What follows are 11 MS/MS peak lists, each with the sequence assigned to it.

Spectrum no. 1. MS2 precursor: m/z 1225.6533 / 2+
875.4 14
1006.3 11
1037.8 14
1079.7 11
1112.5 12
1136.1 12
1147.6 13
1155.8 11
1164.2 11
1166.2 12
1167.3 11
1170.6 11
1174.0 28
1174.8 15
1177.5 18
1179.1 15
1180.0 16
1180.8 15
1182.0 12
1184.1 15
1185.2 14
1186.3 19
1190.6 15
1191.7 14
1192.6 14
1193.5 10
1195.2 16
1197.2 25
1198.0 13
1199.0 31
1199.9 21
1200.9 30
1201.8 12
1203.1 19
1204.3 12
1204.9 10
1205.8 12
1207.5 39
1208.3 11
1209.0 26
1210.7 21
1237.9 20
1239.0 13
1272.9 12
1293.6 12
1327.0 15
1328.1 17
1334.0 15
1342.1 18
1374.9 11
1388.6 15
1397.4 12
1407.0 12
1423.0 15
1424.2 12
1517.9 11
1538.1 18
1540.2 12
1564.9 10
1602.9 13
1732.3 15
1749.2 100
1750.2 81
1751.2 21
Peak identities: 875.4 y15++ | 1006.3 y17++ | 1112.5 y19++ | 1237.9 y10 | 1239.0 y10 M+1 | 1423.0 y12 | 1424.2 y12 M+1 | 1749.2 y15 | 1750.2 y15 M+1
Proposed sequence: LNLVYVPDNGKPVELEVYNFK, highly likely, 90%
Modifications: none
Precursor mass error: +1.1 ppm
Matched intensity: 24%
Order not fixed by the main ion series: L1-N2, L3-V4, Y5-V6, P7-N9, G10-K11, P12-K21

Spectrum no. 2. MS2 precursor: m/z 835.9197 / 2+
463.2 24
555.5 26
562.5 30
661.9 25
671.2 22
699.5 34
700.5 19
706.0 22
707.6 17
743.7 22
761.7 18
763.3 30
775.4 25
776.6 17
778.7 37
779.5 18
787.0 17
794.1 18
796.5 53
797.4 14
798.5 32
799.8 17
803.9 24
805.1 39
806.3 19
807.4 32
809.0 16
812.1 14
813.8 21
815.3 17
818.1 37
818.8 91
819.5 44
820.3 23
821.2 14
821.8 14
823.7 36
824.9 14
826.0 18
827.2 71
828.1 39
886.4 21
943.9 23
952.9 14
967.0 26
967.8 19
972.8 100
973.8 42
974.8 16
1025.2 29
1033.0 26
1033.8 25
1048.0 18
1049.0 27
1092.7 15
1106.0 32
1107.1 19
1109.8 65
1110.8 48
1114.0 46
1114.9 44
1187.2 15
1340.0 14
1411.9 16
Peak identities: 463.2 b4 | 555.5 y10++ | 562.5 b5 | 699.5 b6 | 700.5 b6 M+1 | 763.3 b14++ | 778.7 y14++ or b7-H2O | 796.5 b7 | 797.4 b7 M+1 | 827.2 p-H2O++ | 972.8 y9 | 973.8 y9 M+1 | 1092.7 y10-NH3 | 1109.8 y10 | 1110.8 y10 M+1 | 1340.0 b12
Proposed sequence: DAYLVHPAHTAYANK, almost certain, 99%
Modifications: none
Precursor mass error: +2.1 ppm
Matched intensity: 34%
Order not fixed by the main ion series: D1-L4, A8-Y12, A13-N14

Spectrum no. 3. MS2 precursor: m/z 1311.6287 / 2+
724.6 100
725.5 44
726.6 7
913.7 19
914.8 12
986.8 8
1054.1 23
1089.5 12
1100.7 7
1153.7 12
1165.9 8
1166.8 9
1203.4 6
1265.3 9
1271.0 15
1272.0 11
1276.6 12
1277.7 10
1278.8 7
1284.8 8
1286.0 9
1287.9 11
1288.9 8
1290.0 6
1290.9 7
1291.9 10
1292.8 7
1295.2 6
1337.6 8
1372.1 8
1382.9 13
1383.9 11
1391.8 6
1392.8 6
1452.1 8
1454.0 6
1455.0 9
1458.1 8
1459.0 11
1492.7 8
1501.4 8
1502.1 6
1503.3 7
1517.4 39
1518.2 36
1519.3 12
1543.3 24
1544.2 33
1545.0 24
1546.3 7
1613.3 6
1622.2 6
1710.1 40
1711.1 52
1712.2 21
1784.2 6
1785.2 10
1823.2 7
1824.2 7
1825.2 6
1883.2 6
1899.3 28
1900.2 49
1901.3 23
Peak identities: 724.6 y6 | 725.5 y6 M+1 | 913.7 b9 | 914.8 b9 M+1 | 1089.5 y19++ | 1165.9 y9 | 1271.0 b12-NH3 | 1272.0 b12-NH3 M+1 | 1287.9 b12 | 1288.9 b12 M+1 | 1458.1 b14 | 1710.1 y14 | 1711.1 y14 M+1 | 1784.2 b16 | 1823.2 y15 | 1824.2 y15 M+1 | 1899.3 b17
Proposed sequence: FAVQAPGEIPYNGIYYDPPPEER, highly likely, 90%
Modifications: none
Precursor mass error: -0.4 ppm
Matched intensity: 40%
Order not fixed by the main ion series: F1-Q4, A5-E8, P10-N12, G13-I14, P18-R23

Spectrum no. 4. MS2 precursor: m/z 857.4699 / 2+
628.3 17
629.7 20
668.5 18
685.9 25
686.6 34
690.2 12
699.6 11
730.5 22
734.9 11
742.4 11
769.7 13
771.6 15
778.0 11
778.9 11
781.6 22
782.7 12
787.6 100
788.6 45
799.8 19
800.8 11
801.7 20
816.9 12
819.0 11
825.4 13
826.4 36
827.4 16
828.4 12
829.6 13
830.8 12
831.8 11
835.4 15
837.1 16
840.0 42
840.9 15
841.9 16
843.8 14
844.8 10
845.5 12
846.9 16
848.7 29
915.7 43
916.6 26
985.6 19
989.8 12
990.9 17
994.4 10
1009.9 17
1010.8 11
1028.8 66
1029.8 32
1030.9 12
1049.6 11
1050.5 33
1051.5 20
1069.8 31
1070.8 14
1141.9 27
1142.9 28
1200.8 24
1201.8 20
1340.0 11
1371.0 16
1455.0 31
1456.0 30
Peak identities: 668.5 b7-H2O | 686.6 b7 | 781.6 b8-H2O | 782.7 b8-H2O M+1 | 787.6 y7 | 788.6 y7 M+1 | 799.8 b8 | 800.8 b8 M+1 | 848.7 p-H2O++ | 915.7 y8 | 916.6 y8 M+1 | 1028.8 y9 | 1029.8 y9 M+1 | 1141.9 y10 | 1340.0 b13 | 1455.0 b14 | 1456.0 b14 M+1
Proposed sequence: GSTVDLILKPAEDDLK, almost certain, 99%
Modifications: none
Precursor mass error: +3.3 ppm
Matched intensity: 41%
Taxon: Selaginella moellendorffii
Order not fixed by the main ion series: G1-L6, P10-D13, L15-K16

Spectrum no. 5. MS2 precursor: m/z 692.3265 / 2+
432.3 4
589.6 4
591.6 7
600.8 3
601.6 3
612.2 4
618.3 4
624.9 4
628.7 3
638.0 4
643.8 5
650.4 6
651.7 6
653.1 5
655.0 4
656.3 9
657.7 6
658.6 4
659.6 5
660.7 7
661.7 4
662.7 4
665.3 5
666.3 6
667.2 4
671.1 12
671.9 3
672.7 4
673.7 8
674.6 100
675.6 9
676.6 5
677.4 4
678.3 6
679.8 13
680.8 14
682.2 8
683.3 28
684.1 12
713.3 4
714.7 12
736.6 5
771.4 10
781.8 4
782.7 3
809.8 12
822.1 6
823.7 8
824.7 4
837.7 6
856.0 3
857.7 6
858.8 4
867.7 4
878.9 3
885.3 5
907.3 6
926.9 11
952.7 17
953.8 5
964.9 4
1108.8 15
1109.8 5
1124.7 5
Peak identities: 432.3 b4 | 589.6 y5 | 683.3 p-H2O++ | 736.6 y6 | 823.7 y7 | 824.7 y7 M+1 | 952.7 y8 | 953.8 y8 M+1 | 1108.8 y10 | 1109.8 y10 M+1 | 1124.7 b10
Proposed sequence: M[+15.9949]QGVESFDVDLK, highly likely, 90%
Modifications: oxidation on M1
Precursor mass error: -0.2 ppm
Matched intensity: 19%
Taxon: Selaginella moellendorffii
Order not fixed by the main ion series: M1-Q2, G3-V4, D8-D10, L11-K12

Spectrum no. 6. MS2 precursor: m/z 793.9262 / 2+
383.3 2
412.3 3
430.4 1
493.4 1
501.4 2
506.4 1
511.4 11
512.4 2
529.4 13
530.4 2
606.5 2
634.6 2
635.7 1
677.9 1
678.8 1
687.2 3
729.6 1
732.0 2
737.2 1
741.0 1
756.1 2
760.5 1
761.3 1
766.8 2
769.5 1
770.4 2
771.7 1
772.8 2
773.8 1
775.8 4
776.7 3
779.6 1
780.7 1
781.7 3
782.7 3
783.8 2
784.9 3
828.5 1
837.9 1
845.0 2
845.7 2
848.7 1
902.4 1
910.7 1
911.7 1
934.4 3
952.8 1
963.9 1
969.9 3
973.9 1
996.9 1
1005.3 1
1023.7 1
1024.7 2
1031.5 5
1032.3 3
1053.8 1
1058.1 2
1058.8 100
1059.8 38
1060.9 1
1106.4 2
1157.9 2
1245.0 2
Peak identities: 412.3 b4-H2O | 511.4 b5-H2O | 529.4 b5 | 530.4 b5 M+1 | 687.2 y13++ | 1058.8 y10 | 1059.8 y10 M+1 | 1157.9 y11
Proposed sequence: VDQSVPIEITVGAMK, highly likely, 90%
Modifications: none
Precursor mass error: -0.4 ppm
Matched intensity: 64%
Taxon: Selaginella moellendorffii
Order not fixed by the main ion series: V1-D2, Q3-S4, P6-K15

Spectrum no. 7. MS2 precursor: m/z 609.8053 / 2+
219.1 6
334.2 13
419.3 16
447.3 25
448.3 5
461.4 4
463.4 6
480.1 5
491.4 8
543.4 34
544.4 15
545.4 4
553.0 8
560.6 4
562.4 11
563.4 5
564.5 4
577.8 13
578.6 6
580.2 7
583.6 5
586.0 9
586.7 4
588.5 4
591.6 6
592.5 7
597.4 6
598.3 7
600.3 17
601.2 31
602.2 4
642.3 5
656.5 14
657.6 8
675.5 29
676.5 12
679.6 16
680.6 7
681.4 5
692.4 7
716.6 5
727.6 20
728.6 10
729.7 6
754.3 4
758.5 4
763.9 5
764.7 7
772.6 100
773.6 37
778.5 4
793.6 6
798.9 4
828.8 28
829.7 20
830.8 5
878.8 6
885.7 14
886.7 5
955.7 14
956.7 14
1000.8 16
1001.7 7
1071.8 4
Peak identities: 219.1 b2 | 334.2 b3 | 419.3 a4 | 447.3 b4 | 448.3 b4 M+1 | 461.4 y4 | 543.4 y5-NH3 | 544.4 b5 | 545.4 b5 M+1 | 560.6 y5 | 601.2 p-H2O++ | 675.5 y6 | 676.5 y6 M+1 | 758.5 b7 | 772.6 y7 | 773.6 y7 M+1 | 885.7 y8 | 886.7 y8 M+1 | 1000.8 y9 | 1001.7 y9 M+1 | 1071.8 y10
Proposed sequence: M[+15.9949]ADIPDVNLSK, almost certain, 99%
Modifications: oxidation on M1
Precursor mass error: -0.1 ppm
Matched intensity: 52%
Order not fixed by the main ion series: N8-K11

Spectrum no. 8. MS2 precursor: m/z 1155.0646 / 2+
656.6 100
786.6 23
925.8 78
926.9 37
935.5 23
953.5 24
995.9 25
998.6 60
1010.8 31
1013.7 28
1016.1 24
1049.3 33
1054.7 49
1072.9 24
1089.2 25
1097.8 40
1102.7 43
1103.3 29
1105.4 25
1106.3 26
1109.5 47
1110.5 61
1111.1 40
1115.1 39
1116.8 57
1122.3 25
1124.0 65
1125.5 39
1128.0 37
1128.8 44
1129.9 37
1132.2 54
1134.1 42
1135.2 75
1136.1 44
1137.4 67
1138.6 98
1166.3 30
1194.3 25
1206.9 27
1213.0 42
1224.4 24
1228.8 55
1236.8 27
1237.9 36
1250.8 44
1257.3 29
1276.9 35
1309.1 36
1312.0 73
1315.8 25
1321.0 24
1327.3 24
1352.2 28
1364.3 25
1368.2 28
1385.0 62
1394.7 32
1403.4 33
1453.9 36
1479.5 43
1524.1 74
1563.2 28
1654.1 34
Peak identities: 656.6 y6 | 786.6 b7 | 925.8 y9 | 926.9 y9 M+1 | 998.6 b9 | 1054.7 y10 | 1097.8 y21++ | 1236.8 y12-H2O | 1312.0 y13 | 1385.0 b13 | 1524.1 y15 | 1654.1 b16
Proposed sequence: DKENADLPDGSIEPATPPSEVK, highly likely, 90%
Modifications: none
Precursor mass error: +3.3 ppm
Matched intensity: 25%
Order not fixed by the main ion series: K2-L7, P8-D9, G10-I12, P14-T16, P17-K22

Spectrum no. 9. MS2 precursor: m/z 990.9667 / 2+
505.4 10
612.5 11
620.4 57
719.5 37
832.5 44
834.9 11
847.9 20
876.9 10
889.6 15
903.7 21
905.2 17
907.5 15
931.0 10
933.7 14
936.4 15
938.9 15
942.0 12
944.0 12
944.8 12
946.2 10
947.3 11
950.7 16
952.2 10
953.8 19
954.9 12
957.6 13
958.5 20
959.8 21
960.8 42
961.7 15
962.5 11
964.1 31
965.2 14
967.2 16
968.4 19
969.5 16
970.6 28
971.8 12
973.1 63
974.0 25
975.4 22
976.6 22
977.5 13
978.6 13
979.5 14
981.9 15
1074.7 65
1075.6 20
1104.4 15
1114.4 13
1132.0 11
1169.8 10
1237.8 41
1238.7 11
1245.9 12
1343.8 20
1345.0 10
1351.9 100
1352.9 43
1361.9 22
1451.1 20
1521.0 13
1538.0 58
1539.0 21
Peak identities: 505.4 y4 | 612.5 b7-H2O | 620.4 y5 | 719.5 y6 | 832.5 y7 | 889.6 b9-H2O | 903.7 y8 | 905.2 y17++ | 907.5 b9 | 960.8 y9 | 961.7 y9 M+1 | 1074.7 y10 | 1075.6 y10 M+1 | 1237.8 y11 | 1238.7 y11 M+1 | 1343.8 b14-H2O | 1345.0 b14-H2O M+1 | 1351.9 y12 | 1352.9 y12 M+1 | 1361.9 b14 | 1451.1 y13 | 1538.0 y14 | 1539.0 y14 M+1
Proposed sequence: ATDGVSVNYNGALVDDSQR, almost certain, 99%
Modifications: none
Precursor mass error: +0.2 ppm
Matched intensity: 52%
Order not fixed by the main ion series: A1-T2, D3-V5, D16-R19

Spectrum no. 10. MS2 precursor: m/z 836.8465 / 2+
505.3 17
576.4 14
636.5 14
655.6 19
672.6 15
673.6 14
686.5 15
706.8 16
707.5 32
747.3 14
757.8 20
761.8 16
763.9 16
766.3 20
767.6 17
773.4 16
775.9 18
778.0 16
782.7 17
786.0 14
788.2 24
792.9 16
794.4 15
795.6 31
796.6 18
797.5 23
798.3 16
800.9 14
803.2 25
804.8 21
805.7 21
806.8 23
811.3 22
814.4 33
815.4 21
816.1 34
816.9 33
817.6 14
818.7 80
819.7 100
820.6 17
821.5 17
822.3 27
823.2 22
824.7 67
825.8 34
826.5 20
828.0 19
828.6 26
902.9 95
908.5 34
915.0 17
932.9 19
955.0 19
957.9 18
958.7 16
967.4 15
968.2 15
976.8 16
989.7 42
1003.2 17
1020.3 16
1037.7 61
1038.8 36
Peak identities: 505.3 b4-H2O | 636.5 b5 | 747.3 b6-H2O | 794.4 y7 | 828.0 p-H2O++ | 908.5 y8 | 1037.7 y9 | 1038.8 y9 M+1
Proposed sequence: EMDFIENM[+15.9949]AEDNAK, highly likely, 90%
Modifications: oxidation on M8
Precursor mass error: +1.7 ppm
Matched intensity: 13%
Order not fixed by the main ion series: E1-I5, M8-K14

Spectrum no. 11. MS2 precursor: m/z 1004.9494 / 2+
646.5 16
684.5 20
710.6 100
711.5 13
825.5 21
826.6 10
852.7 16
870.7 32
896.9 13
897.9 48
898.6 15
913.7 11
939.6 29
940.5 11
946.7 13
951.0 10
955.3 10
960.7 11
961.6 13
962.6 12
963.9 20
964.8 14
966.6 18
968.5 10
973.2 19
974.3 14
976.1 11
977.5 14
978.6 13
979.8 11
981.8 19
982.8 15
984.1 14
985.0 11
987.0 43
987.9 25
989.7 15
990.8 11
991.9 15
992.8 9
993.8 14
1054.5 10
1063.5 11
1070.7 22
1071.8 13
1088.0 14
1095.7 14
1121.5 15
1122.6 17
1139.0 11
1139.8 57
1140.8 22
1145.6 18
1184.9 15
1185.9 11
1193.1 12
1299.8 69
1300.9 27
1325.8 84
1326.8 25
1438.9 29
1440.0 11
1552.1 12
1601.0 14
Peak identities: 684.5 b7 | 710.6 y6 | 711.5 y6 M+1 | 825.5 y7 | 826.6 y7 M+1 | 852.7 b8-H2O | 870.7 b8 | 939.6 y8 | 940.5 y8 M+1 | 981.8 b9-H2O | 982.8 b9-H2O M+1 | 1070.7 b10 | 1071.8 b10 M+1 | 1139.8 y10 | 1140.8 y10 M+1 | 1184.9 b11 | 1185.9 b11 M+1 | 1299.8 b12 | 1300.9 b12 M+1 | 1325.8 y11 | 1326.8 y11 M+1 | 1438.9 y12 | 1440.0 y12 M+1 | 1601.0 b15
Proposed sequence: GDDVALLWEANDPGFDM[+15.9949]K, almost certain, 99%
Modifications: oxidation on M17
Precursor mass error: -2.1 ppm
Matched intensity: 53%
Taxon: Selaginella moellendorffii
Order not fixed by the main ion series: G1-L6, E9-A10, P13-F15, D16-K18

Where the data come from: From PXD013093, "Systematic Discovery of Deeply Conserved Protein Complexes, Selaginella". Taxon: Selaginella moellendorffii. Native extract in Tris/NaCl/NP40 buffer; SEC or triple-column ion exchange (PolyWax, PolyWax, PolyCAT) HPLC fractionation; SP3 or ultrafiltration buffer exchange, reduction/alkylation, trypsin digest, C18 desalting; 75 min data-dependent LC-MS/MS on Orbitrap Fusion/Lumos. Proteins were proteolysed with trypsin. MS used: Orbitrap Fusion Lumos. Fragments were measured at unit resolution, so match them within 0.5 m/z.